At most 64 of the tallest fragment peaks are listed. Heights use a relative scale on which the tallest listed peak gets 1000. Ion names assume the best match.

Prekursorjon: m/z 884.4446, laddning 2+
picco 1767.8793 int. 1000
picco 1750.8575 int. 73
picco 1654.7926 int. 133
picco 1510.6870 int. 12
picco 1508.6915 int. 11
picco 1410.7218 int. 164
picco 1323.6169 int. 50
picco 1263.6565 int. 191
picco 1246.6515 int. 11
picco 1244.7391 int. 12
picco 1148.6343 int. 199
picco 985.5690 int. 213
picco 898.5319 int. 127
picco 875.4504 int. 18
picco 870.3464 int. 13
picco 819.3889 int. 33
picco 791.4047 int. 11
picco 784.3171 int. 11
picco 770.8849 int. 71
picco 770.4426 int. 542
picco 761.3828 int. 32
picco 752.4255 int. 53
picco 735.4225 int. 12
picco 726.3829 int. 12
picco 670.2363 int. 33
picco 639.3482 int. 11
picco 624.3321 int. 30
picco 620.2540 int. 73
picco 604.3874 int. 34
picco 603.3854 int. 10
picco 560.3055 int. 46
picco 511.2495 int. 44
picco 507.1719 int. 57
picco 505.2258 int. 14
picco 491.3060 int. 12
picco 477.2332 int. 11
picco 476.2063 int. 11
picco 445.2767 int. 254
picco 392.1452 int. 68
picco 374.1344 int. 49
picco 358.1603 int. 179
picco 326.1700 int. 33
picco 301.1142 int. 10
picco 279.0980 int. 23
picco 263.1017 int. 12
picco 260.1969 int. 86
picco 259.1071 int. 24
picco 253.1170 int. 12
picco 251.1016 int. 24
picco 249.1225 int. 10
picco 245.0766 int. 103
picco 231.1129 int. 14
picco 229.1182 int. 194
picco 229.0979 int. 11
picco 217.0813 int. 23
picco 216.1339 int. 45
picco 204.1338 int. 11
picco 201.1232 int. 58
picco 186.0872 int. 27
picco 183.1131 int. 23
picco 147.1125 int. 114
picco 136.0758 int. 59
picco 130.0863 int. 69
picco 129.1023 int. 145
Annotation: 1767.88 parent | 770.44 y7 | 445.28 y4 | 985.57 y9 | 1148.63 y10 | 229.12 b2 | 1263.66 y11 | 358.16 b3 | 1410.72 y12 | 129.10 y1-H2O | 1654.79 y14 | 898.53 y8 | 147.11 y1 | 245.08 internal-DE | 260.20 y2 | 620.25 b5 | 130.09 y1-NH3 | 392.15 internal-DEF | 136.08 immonium Y | 201.12 a2 | 507.17 internal-DEFD | 752.43 y7-H2O | 1323.62 b11 | 374.13 internal-DEF-H2O | 560.31 y5 | 216.13 internal-SK | 511.25 internal-PLDGQ | 819.39 y14-NH3^2+ | 326.17 internal-PLD | 761.38 y13-H2O^2+ | 624.33 internal-PLDGQI | 186.09 internal-GQ | 251.10 internal-YS | 217.08 internal-DE-CO | 279.10 internal-DY | 875.45 parent-H2O^2+ | 505.23 b4 | 870.35 b7 | 263.10 internal-FD | 1508.69 b13 | 477.23 a4 | 301.11 internal-DGQ
Sequence: IDEFDYSKPLDGQIK 99%
Modifications: none
Calculated mass: 1766.8727 Da
Mass error: +1.1 ppm
Share of listed intensity explained: 91%
Bond coverage: 12 of 14
Taxon: Nematostella vectensis

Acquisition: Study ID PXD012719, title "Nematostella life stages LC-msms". Origin (species): Nematostella vectensis. Proteins were proteolysed with trypsin. The spectra were recorded on Q Exactive. The software merged each recognised isotope cluster into one peak at charge 1.